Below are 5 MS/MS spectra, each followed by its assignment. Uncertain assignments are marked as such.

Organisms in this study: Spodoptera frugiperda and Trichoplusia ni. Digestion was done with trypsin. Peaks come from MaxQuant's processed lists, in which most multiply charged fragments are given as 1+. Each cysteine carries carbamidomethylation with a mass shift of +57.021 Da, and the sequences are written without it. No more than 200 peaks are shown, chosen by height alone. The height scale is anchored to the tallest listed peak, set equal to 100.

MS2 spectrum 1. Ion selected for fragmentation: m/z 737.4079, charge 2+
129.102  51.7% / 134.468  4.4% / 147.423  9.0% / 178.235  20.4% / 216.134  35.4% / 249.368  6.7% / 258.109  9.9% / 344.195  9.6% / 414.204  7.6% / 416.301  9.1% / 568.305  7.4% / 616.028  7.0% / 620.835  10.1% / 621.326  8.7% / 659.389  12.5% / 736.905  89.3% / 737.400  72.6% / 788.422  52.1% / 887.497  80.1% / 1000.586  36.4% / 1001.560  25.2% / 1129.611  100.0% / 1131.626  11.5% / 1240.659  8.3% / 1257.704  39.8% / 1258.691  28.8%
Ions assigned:
y3+: 416.301
y5+: 659.389
y6+: 788.422
y7+: 887.497
y8+: 1000.586
y9+: 1129.611
y10+: 1257.704
b2+: 216.134
b3+: 344.195
y1-H2O+: 129.102
y10-NH3+: 1240.659
y10-NH3++: 620.835
b5-H2O+: 568.305
internal QE: 258.109
Rank 1: SKQELVENEIRK as its M+1 isotope [99%]
Species: Trichoplusia ni
Observed mass: 1472.801 Da (M+1 peak)

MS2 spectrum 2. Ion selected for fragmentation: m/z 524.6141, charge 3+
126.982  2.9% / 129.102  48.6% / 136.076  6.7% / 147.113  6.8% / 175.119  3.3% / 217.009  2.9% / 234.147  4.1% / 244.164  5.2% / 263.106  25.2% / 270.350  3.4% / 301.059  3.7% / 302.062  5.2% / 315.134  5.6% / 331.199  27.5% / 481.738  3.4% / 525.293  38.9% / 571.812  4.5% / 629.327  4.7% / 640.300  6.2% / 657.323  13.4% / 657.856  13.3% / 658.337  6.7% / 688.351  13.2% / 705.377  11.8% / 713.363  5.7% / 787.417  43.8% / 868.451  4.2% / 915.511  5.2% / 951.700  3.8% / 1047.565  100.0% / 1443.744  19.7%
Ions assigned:
y1+: 147.113
y2+: 234.147
y3+: 331.199
y6+: 688.351
y7+: 787.417
y8+: 915.511
y11++: 629.327
y12++: 657.856
y13+: 1443.744
b6+: 657.323
b13++: 713.363
y1-H2O+: 129.102
b6-NH3+: 640.300
Rank 1: KEGN(+0.98)NIKVEVEPSK [70%]; KEGNN(+0.98)IKVEVEPSK [25%]
The doubt is over which residue is modified.
Species: Trichoplusia ni
Observed mass: 1570.820 Da

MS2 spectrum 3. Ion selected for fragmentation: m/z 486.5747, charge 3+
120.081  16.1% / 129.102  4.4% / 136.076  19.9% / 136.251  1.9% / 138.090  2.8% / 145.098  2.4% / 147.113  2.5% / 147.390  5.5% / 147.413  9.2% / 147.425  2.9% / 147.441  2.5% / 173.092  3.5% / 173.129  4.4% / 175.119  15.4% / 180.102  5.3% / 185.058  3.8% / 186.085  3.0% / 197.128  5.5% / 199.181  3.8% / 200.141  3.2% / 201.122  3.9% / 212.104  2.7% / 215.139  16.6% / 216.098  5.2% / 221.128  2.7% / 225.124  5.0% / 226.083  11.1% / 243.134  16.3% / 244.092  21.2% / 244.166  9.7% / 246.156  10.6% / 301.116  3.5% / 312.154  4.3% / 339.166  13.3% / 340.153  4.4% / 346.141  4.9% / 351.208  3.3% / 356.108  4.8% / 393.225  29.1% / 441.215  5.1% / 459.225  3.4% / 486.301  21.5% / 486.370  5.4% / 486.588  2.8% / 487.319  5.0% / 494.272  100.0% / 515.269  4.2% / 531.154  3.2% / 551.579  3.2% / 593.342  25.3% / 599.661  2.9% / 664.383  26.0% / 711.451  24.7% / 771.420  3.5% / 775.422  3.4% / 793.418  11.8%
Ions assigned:
y1+: 175.119
y2+: 246.156
y3+: 393.225
y4+: 494.272
y5+: 593.342
y6+: 664.383
y7+: 793.418
internal VT-CO: 173.129
internal VT: 201.122
internal IE-CO: 215.139
internal NE-CO: 216.098
internal IE-H2O: 225.124
internal NE-H2O: 226.083
internal IE: 243.134
internal NE: 244.092
internal NEG: 301.116
F immonium: 120.081
Y immonium: 136.076
Rank 1: YSNEGIEAVTFAR as its M+1 isotope [99%]
Species: Trichoplusia ni
Observed mass: 1456.702 Da (M+1 peak)

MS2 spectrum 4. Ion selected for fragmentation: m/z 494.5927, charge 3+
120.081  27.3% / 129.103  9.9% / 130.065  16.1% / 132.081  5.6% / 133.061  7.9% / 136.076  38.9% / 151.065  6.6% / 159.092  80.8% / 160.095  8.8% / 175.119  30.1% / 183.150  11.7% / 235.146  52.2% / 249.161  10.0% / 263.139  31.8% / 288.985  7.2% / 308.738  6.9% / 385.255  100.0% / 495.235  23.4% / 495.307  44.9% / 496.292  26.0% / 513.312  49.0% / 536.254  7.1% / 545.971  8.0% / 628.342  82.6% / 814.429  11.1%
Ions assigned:
y1+: 175.119
y3+: 385.255
y4+: 513.312
y5+: 628.342
y6+: 814.429
b2+: 263.139
y4-H2O+: 495.307
y4-NH3+: 496.292
a2+: 235.146
F immonium: 120.081
Y immonium: 136.076
W immonium: 159.092
W immonium isotope: 160.095
Rank 1: VYIGSFWDQPLR as its M+1 isotope [99%]
Observed mass: 1480.756 Da (M+1 peak)

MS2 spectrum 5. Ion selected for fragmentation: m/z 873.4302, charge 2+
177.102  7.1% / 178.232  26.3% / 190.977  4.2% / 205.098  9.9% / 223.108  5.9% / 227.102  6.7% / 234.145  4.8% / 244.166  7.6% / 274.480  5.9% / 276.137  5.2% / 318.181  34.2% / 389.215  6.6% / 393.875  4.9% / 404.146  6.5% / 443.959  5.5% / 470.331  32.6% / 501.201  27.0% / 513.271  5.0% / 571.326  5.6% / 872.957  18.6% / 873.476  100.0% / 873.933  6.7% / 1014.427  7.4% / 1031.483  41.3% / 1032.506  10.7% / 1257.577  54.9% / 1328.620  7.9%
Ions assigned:
y2+: 244.166
y10+: 1031.483
y12+: 1257.577
y13+: 1328.620
b2+: 205.098
b3+: 318.181
a2+: 177.102
internal PE: 227.102
Rank 1: GFLVAPEPSDGCSALPK as its M+1 isotope [90%]
Species: Trichoplusia ni
Observed mass: 1744.846 Da (M+1 peak)